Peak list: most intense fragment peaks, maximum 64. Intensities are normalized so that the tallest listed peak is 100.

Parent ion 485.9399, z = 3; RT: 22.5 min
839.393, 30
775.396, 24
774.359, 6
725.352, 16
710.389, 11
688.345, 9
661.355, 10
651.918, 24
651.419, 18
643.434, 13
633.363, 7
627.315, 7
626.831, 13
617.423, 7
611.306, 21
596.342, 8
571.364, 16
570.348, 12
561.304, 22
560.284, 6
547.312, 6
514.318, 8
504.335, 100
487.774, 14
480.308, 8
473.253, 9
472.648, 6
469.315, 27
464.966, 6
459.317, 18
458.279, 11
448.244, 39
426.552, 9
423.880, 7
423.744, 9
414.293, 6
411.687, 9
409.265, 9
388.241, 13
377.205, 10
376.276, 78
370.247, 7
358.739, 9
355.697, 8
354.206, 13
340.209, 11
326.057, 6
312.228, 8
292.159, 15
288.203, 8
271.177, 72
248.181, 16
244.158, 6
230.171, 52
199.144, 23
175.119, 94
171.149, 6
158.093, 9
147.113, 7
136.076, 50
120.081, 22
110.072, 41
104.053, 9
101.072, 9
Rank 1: (tmt)-M(ox)AYNNIQK(tmt) [confident, 99%]
Modifications: a TMT 6/10/11-plex tag on the N-terminus, oxidation on M1 and a TMT 6/10/11-plex tag on K8
Molecular formula: C58[13C]8H108N14[15N]2O18S
Precursor mass error: +1.5 ppm
Bonds covered: 7 of 7
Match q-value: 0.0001
Organism: Rattus norvegicus
Annotation: 504.335 is y2+; 376.276 is y1+; 230.171 is tag ion; 136.076 is immonium Y; 448.244 is b2+; 839.393 is b5+; 775.396 is b5-CH4SO+; 611.306 is b3+; 725.352 is b4+; 377.205 is b1+; 661.355 is b4-CH4SO+; 104.053 is immonium M; 101.072 is immonium Q; 617.423 is y3+; 244.158 is y2-NH3++; 547.312 is b3-CH4SO+

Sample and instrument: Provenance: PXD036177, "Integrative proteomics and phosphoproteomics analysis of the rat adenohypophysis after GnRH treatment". The biological source of the sample is Rattus norvegicus. Adenohypophysis lysed in 8 M urea, reduced, alkylated, trypsin digested, TMT labelled, high-pH reverse-phase fractionated, IMAC phosphopeptide enrichment; EASY-nLC 1200 nanoLC coupled to Q Exactive HF-X, DDA, MaxQuant. Conditions of this sample: material: adenohypophysis; multiplexed conditions: negative control and GnRH (gonadorelin) treated. The protease here was trypsin. The method of fragmentation was HCD.